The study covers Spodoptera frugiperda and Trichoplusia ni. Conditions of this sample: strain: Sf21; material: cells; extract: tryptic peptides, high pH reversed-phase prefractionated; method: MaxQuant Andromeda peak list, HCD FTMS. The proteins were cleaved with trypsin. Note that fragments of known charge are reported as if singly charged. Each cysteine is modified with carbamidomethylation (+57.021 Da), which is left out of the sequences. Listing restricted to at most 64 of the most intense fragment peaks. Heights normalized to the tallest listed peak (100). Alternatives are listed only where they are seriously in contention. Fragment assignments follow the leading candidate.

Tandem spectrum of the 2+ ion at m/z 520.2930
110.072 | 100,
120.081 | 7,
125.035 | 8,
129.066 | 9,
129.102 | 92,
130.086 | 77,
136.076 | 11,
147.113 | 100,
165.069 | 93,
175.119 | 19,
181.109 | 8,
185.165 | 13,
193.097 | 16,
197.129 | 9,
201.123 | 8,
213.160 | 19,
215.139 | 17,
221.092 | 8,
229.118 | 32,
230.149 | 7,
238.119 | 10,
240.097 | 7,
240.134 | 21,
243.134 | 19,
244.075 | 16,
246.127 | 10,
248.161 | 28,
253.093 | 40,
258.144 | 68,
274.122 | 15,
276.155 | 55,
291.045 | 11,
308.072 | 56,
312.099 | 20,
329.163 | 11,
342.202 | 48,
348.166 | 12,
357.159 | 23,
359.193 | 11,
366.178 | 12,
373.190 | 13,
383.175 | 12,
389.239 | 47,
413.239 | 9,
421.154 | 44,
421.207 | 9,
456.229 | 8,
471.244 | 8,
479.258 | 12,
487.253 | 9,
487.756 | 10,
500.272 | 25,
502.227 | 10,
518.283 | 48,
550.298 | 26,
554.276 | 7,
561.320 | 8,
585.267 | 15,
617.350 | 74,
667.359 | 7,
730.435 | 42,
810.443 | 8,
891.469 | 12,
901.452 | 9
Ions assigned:
y1 +K: 147.113
y2 +T: 248.161
y5 +AIE: 561.320
b2 +HD: 253.093
b3 +L: 366.178
b4 +L: 479.258
b4^2: 240.134
b5 +A: 550.298
y1-H2O: 129.102
y1-NH3: 130.086
y2-H2O: 230.149
y3-H2O: 359.193
b3-H2O: 348.166
int. DLL: 342.202
int. DLLA: 413.239
Imm-H: 110.072
Sequence: HDLLAIETK 99%
Formula: C46H78N12O15 | Monoisotopic mass: 1038.5710 Da | Precursor mass error: +0.5 ppm | Share of listed intensity explained: 37% | Cleavages seen: 6 of 8 | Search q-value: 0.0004 | Species: Spodoptera frugiperda | Measured neutral mass: 1038.571 Da